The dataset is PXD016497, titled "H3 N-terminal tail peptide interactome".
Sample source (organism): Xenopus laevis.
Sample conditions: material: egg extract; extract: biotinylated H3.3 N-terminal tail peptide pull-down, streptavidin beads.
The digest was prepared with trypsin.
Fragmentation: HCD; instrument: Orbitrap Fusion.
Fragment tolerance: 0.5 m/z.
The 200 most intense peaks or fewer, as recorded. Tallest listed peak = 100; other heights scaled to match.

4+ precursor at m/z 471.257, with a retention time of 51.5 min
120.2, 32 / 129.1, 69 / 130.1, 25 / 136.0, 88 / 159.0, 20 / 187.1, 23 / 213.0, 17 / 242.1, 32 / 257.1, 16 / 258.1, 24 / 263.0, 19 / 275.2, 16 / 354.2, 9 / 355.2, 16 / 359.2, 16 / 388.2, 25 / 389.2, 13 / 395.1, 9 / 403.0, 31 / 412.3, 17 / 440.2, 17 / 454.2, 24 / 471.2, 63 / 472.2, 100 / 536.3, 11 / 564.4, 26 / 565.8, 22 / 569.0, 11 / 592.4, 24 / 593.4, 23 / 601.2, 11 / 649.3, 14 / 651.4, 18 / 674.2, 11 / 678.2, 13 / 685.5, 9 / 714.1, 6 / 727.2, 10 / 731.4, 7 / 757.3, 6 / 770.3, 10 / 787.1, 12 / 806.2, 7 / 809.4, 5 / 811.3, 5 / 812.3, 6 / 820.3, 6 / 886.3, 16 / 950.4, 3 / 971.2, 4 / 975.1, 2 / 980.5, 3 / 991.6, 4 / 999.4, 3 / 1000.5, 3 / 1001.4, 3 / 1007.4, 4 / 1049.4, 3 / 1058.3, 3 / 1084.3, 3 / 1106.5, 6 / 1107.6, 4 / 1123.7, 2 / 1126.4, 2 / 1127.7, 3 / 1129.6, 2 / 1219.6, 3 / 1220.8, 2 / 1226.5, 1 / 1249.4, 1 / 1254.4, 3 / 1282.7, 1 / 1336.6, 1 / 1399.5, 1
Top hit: KIVADSIRDEYGFLQK [near certain, 99%]
Formula: C85H136N22O26 | Monoisotopic mass: 1880.9996 Da
Peak annotations: 275.2 = y2 | 388.2 = y3 | 592.4 = y5 | 999.4 = y8 | 242.1 = b2 | 412.3 = b4 | 1127.7 = b10 | 564.4 = b10^2 | 674.2 = b12^2 | 129.1 = y1-H2O | 257.1 = y2-H2O | 258.1 = y2-NH3 | 120.2 = imm F | 136.0 = imm Y